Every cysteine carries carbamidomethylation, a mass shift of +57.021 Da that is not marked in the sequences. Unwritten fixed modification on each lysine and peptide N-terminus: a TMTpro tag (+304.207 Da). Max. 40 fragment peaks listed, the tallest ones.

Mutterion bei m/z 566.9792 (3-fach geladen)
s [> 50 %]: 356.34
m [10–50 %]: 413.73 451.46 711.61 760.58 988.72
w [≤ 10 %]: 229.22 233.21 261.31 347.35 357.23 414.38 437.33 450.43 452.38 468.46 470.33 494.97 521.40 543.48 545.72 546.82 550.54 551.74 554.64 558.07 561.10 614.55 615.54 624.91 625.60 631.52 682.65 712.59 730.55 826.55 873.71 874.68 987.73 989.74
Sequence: YYELDPYK (0.99)
Mods: only the fixed ones
Monoisotopic mass: 1697.9162 Da
From protein: Box C/D snoRNA protein 1 (ZNHIT6, Q9NWK9)
Residues: 417-424
Taxon: Homo sapiens
Residues whose order the peaks leave open: none
Fragment assignments: 451.46 (y1), 614.55 (y2), 711.61 (y3), 356.34 (y3 2+), 826.55 (y4), 413.73 (y4 2+), 468.46 (b1), 631.52 (b2), 760.58 (b3), 873.71 (b4), 437.33 (b4 2+), 988.72 (b5), 494.97 (b5 2+), 543.48 (b6 2+), 624.91 (b7 2+), 452.38 (y1 isotope), 615.54 (y2 isotope), 712.59 (y3 isotope), 874.68 (b4 isotope), 989.74 (b5 isotope)

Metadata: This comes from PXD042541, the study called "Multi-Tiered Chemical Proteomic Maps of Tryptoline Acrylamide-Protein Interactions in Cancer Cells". The material is from Homo sapiens. Human cancer cells treated with alkynylated stereoprobes; labelled proteins enriched and analysed by multiplexed chemoproteomic LC-MS/MS on Orbitrap Fusion/Eclipse. Recorded for this sample: strain: Ramos; material: cells. Digestion was done with trypsin. MS/MS fragmentation: CID. Expect fragment mass errors of up to 0.5 m/z.